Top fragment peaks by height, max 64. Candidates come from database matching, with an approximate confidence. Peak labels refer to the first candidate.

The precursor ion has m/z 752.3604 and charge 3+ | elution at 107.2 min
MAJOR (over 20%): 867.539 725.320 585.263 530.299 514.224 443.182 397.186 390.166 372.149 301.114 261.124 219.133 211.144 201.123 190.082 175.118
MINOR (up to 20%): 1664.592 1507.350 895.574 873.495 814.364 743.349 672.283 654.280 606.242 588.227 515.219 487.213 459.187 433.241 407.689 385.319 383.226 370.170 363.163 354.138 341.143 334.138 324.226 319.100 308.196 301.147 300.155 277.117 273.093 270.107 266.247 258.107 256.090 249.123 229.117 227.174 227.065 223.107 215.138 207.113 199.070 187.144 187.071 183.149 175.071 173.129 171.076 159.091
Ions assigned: 219.133 -> y2 | 301.114 -> b2 | 372.149 -> b3 | 443.182 -> b4 | 514.224 -> b5 | 585.263 -> b6 | 672.283 -> b7 | 814.364 -> b9 | 201.123 -> y2-H2O | 354.138 -> b3-H2O | 654.280 -> b7-H2O | 725.320 -> b8-H2O | 258.107 -> AAD internal | 300.155 -> LDA internal | 301.147 -> AAAS internal | 334.138 -> DAF internal
Peptide matches:
1. [+57.0215]-DQAAAASAAADTISTLDAFTSSL: low
Neutral mass: 2254.059 Da

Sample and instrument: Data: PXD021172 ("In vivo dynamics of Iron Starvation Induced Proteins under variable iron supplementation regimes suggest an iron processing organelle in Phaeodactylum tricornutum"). The sample under study is from Phaeodactylum tricornutum. The peptides result from digestion with trypsin. The instrument was Q Exactive Plus.